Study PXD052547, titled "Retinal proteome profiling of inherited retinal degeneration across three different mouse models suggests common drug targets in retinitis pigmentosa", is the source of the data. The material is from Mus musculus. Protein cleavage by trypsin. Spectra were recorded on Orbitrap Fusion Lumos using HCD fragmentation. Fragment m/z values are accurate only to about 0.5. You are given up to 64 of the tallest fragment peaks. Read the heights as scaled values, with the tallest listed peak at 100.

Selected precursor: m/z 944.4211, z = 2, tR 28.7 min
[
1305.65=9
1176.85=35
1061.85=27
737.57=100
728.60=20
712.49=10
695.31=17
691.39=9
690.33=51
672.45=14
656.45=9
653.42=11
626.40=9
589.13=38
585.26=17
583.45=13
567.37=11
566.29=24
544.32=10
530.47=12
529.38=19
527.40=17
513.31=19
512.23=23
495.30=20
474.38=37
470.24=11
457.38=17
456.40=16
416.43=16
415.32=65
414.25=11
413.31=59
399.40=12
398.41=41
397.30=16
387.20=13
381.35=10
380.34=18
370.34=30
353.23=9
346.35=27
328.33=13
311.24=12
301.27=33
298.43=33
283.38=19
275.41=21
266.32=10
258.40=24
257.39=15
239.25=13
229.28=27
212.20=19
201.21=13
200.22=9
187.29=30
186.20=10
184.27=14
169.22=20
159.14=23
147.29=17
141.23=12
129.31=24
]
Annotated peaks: 129.31 y1-H2O, 147.29 y1, 159.14 a2, 169.22 b2-H2O, 187.29 b2, 257.39 y2-H2O, 275.41 y2, 283.38 b3-H2O, 301.27 b3, 328.33 y3-H2O, 346.35 y3, 387.20 a4, 397.30 b4-H2O, 398.41 b4-NH3, 399.40 b4-NH3 iso1, 415.32 b4, 416.43 b4 iso1, 456.40 y4-H2O, 457.38 y4-NH3, 474.38 y4, 495.30 b5-NH3, 512.23 b5, 566.29 b6-NH3, 567.37 b6-NH3 iso1, 583.45 b6, 589.13 y11++, 653.42 y12++, 672.45 y6-H2O, 690.33 y6, 691.39 y6 iso1, 695.31 b7-NH3, 712.49 b7, 737.57 y14++, 1061.85 y10, 1176.85 y11, 1305.65 y12
Plausible peptides: {"DANNPAEN[+0.9840]GDAKTDQAQK": "probable, 95%"}
Mods: deamidation on N8
Explained intensity: 65%
Bond coverage: 12 of 17
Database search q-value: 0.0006
From protein: Non-histone chromosomal protein HMG-17 (Hmgn2, P09602)
Measured neutral mass: 1886.828 Da